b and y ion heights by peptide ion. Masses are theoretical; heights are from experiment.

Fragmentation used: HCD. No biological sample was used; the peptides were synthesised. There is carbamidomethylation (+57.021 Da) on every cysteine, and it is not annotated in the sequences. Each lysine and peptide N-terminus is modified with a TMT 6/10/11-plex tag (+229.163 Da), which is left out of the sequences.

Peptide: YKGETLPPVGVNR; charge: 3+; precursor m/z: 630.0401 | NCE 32
175.119=16 <y1>|289.162=2 <y2>|
321.190=8 <y6++>|369.716=47 <y7++>|
375.749=6 <b2++>|393.234=5 <b1>|
404.260=3 <b3++>|445.252=6 <y4>|
468.781=32 <b4++>|519.305=59 <b5++>|
544.320=4 <y5>|575.847=100 <b6++>|
641.373=31 <y6>|672.900=2 <b8++>|
722.434=13 <b9++>|738.426=82 <y7>|
748.443=10 <y12++>|750.945=21 <b10++>|
800.479=8 <b11++>|851.510=8 <y8>|
857.501=10 <b12++>|936.555=3 <b4>|
952.557=12 <y9>|1037.603=9 <b5>|
1081.600=2 <y10>|1138.621=4 <y11>|
1150.687=21 <b6>

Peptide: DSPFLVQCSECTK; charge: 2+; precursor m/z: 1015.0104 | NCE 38
345.197=100 <b1>|376.276=71 <y1>|
432.229=66 <b2>|477.323=28 <y2>|
529.282=7 <b3>|637.354=35 <y3>|
676.350=75 <b4>|766.397=14 <y4>|
789.434=75 <b5>|853.429=22 <y5>|
888.503=33 <b6>|1013.459=25 <y6>|
1016.561=11 <b7>|1141.518=23 <y7>|
1240.586=13 <y8>|1353.670=6 <y9>

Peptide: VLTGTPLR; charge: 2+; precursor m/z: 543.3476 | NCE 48
175.119=100 <y1>|272.166=3 <y5++>|
288.203=4 <y2>|329.239=63 <b1>|
385.256=20 <y3>|442.323=36 <b2>|
486.303=3 <y4>|543.370=29 <b3>|
600.392=40 <b4>|644.373=10 <y6>|
701.440=25 <b5>|757.457=13 <y7>